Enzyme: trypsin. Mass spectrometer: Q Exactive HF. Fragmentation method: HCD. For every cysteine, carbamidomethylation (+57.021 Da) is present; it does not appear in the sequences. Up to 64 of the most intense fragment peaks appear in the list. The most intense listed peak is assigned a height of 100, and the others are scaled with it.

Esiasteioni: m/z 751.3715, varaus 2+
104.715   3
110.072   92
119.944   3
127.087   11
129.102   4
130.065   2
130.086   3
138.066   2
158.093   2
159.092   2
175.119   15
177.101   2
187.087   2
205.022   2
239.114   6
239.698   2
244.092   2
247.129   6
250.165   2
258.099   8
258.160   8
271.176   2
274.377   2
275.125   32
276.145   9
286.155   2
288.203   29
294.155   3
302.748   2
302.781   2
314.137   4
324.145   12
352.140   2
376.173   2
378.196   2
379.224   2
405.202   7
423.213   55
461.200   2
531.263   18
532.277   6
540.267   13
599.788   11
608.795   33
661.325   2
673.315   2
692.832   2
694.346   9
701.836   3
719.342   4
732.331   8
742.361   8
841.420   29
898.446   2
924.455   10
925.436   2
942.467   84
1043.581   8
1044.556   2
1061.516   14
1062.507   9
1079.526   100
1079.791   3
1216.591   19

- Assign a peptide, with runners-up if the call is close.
  VWHHTFYNELR
How sure: 99%

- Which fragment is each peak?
  imm(H) 110.072, y1-NH3+ 158.093, imm(W) 159.092, y1+ 175.119, int. HT 239.114, int. NE 244.092, int. HH-CO 247.129, a2+ 258.160, y2-NH3+ 271.176, int. HH 275.125, b2+ 286.155, y2+ 288.203, int. WH 324.145, int. HHT 376.173, b3-H2O+ 405.202, b3+ 423.213, y8-H2O++ 531.263, y8++ 540.267, y9-H2O++ 599.788, y9++ 608.795, b5+ 661.325, y10-H2O++ 692.832, y5+ 694.346, y10++ 701.836, precursor-H2O++ 742.361, y6+ 841.420, y7-H2O+ 924.455, y7-NH3+ 925.436, y7+ 942.467, y8-H2O+ 1061.516, y8-NH3+ 1062.507, y8+ 1079.526, y9+ 1216.591

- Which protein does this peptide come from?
  Actin, larval muscle (Act79B, P02574), residues 86 to 96.

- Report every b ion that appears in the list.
  b2, b3 and b5.

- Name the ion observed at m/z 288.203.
  m/z 288.203: y2+, the last 2 residues (LR), charge 1+.

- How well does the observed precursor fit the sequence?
  Calculation gives m/z 751.3704, hence an error of +1.5 ppm.